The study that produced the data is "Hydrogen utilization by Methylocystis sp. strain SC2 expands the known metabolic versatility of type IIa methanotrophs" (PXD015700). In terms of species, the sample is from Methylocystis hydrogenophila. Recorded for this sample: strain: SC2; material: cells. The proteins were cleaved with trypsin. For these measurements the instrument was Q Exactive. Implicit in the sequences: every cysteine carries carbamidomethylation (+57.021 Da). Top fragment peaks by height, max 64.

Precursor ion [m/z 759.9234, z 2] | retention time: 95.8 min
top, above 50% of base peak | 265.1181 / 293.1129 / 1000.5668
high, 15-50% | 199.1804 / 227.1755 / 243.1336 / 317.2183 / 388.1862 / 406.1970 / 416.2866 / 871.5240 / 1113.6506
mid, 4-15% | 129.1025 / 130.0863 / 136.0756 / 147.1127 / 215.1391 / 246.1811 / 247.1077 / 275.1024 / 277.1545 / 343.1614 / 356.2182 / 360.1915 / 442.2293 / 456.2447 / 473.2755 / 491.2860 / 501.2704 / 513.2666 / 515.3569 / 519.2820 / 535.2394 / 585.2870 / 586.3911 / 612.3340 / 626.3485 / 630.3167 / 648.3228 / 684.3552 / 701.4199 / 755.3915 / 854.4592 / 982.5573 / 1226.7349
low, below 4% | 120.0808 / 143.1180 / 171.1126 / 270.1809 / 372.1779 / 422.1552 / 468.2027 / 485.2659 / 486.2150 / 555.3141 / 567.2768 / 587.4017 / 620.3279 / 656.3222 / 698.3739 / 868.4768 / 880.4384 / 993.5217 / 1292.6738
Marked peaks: y1 = 147.1127, y2 = 246.1811, y3 = 317.2183, y4 = 416.2866, y5 = 515.3569, y6 = 586.3911, y7 = 701.4199, y9 = 871.5240, y10 = 1000.5668, y11 = 1113.6506, y12 = 1226.7349, b2 = 293.1129, b3 = 406.1970, b4 = 519.2820, b5 = 648.3228, y1-H2O = 129.1025, y1-NH3 = 130.0863, y10-H2O = 982.5573, b2-H2O = 275.1024, b3-H2O = 388.1862, b4-H2O = 501.2704, b5-H2O = 630.3167, a2 = 265.1181, a4 = 491.2860, a5 = 620.3279, int(LG-CO) = 143.1180, int(LG) = 171.1126, int(LI-CO) = 199.1804, int(IE-CO) = 215.1391, int(LI) = 227.1755, int(IE) = 243.1336, int(AVV) = 270.1809, int(YL) = 277.1545, int(GDAV) = 343.1614, int(LIE) = 356.2182, immonium Y = 136.0756
Likeliest peptide: EYLIELGDAVVAVK (high, 99%)
Mods: none; Elemental formula: C70H115N15O22; Monoisotopic mass: 1517.8341 Da; Precursor error: -1.2 ppm; Bond coverage: 11 of 13; Source protein: DUF1269 domain-containing protein (EHO51_04960, A0A3G8M4A7); Location: 28-41; Observed mass: 1517.832 Da